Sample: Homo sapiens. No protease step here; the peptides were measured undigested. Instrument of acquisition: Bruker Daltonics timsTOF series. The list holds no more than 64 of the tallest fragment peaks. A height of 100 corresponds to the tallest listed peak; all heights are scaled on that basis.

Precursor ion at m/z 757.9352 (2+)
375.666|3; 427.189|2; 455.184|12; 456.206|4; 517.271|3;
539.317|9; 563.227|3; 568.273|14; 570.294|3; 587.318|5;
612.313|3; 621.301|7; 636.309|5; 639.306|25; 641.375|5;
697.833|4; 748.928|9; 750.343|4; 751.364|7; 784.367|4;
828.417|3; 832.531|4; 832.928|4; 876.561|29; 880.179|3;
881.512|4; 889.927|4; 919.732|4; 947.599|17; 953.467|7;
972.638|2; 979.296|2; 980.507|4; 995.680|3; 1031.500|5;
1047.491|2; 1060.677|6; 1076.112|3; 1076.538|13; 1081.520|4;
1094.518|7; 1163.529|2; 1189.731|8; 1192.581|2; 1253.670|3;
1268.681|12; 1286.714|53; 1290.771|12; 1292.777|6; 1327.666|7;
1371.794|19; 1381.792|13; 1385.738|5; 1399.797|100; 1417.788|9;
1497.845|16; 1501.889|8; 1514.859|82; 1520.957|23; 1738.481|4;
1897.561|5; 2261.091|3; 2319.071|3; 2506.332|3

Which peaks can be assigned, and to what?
[(1399.797, "b13+"), (1514.859, "parent+"), (1286.714, "b12+"), (876.561, "y8+"), (639.306, "b6+"), (1371.794, "a13+"), (947.599, "y9+"), (568.273, "b5+"), (1381.792, "b13-H2O+"), (1290.771, "y12+"), (455.184, "b4+"), (748.928, "parent-H2O++"), (1189.731, "y11+"), (621.301, "b6-H2O+"), (1060.677, "y10+"), (587.318, "b11++"), (427.189, "a4+")]

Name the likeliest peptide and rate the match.
1. SHTELAPLRAPLIP [near certain]

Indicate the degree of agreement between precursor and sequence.
Theoretical m/z = 757.9381, thus error = -3.8 ppm.

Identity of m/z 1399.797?
Identity of m/z 1399.797: b13+ - the first 13 residues (SHTELAPLRAPLI), charge 1+.

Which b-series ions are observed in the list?
b4, b5, b6, b11, b12 and b13.